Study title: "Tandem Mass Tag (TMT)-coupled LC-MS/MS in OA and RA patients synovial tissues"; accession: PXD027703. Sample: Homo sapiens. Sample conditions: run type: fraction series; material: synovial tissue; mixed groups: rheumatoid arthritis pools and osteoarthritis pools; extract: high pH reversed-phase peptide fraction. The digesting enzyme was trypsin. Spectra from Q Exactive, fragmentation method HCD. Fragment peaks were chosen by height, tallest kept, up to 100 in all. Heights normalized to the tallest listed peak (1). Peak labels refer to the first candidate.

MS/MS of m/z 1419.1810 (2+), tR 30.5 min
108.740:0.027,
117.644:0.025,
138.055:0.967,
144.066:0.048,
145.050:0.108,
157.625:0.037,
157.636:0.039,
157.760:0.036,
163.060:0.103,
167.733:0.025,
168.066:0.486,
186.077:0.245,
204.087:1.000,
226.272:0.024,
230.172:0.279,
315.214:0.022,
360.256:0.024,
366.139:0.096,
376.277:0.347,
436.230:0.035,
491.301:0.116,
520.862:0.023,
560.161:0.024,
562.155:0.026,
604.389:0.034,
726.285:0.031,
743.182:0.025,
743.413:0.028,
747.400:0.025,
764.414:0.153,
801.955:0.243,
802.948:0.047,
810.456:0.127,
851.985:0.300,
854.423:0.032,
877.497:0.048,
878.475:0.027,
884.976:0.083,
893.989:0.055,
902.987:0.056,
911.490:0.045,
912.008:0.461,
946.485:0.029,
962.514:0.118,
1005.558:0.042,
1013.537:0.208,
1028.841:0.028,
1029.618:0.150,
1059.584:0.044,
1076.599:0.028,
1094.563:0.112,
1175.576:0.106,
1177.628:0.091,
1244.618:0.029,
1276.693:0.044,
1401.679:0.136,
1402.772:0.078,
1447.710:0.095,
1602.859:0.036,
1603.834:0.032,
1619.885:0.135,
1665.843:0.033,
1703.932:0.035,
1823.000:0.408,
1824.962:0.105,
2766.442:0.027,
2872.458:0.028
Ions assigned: 376.277 y1 | 491.301 y2 | 604.389 y3 | 764.414 y4 | 877.497 y5 | 1005.558 y6 | 1076.599 y7 | 1177.628 y8 | 1276.693 y9 | 743.413 b5 | 747.400 y4-NH3 | 1059.584 y7-NH3 | 138.055 HexNAc fragment oxonium | 144.066 HexNAc fragment oxonium | 168.066 HexNAc-2H2O oxonium | 186.077 HexNAc-H2O oxonium | 204.087 HexNAc oxonium | 366.139 HexHexNAc oxonium | 810.456 Y0^2+ | 912.008 Y1^2+ | 1013.537 Y2^2+ | 1094.563 Y3^2+ | 1175.576 Y4^2+ | 1823.000 Y1 | 230.172 cleaved tag
Match: [+229.1629]-N[+1216.4229]VTAQIC[+57.0215]IDK[+229.1629] via the M+1 peak
Certainty: good
Mods: a TMT 6/10/11-plex tag on the N-terminus, an N-glycan of composition HexNAc2Hex5 on N1, carbamidomethylation on C7 and a TMT 6/10/11-plex tag on K10
Calculated monoisotopic mass: 2835.3347 Da
Matched intensity: 68%
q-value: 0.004
Measured neutral mass: 2836.347 Da (M+1 peak)
Order not shown by the fragments: none